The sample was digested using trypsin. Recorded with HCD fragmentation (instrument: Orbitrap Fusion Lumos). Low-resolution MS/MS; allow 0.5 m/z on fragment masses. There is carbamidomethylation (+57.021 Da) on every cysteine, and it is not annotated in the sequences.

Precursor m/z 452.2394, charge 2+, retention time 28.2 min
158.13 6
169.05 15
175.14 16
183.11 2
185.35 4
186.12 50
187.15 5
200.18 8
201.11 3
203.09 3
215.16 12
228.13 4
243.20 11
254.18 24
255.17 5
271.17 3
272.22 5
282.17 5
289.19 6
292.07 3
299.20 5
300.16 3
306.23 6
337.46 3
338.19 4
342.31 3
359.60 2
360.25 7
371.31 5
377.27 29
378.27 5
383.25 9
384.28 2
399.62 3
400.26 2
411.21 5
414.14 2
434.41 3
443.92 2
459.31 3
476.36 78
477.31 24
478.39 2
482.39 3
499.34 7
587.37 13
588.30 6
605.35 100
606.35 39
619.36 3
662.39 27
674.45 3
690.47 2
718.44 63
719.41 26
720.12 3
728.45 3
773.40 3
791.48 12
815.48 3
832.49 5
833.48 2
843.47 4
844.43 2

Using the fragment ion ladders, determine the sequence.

The precursor appears at m/z 452.2394 with charge 2+; its neutral mass is 902.464 Da.

Take water plus a proton (19.018) as the start and read the y series from the C-terminus:
y1 175.14: +156.12 = R
y2 306.23: +131.09 = M
y3 377.27: +71.04 = A
y4 476.36: +99.09 = V
y5 605.35: +128.99 = E
y6 718.44: +113.09 = L/I
y7 832.49: +114.05 = N
From the last y ion up to MH+: 70.98 = A

b series read N-terminus first; origin at a proton (1.007):
b2 186.12: +185.11 = a gap that fits A + N, or G + K/Q (order open)
b3 299.20: +113.08 = L/I

This spectrum was matched to ANIEVAMR, which has a computed mass of 902.464 Da. The ladders do not distinguish L from I.

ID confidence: 99%
Explained peaks:
* 169.05 = b2-NH3
* 175.14 = y1
* 186.12 = b2
* 271.17 = a3
* 282.17 = b3-NH3
* 289.19 = y2-NH3
* 299.20 = b3
* 306.23 = y2
* 377.27 = y3
* 378.27 = y3 M+1
* 400.26 = a4
* 411.21 = b4-NH3
* 459.31 = y4-NH3
* 476.36 = y4
* 477.31 = y4 M+1
* 499.34 = a5
* 587.37 = y5-H2O
* 605.35 = y5
* 606.35 = y5 M+1
* 718.44 = y6
* 719.41 = y6 M+1
* 815.48 = y7-NH3
* 832.49 = y7
* 833.48 = y7 M+1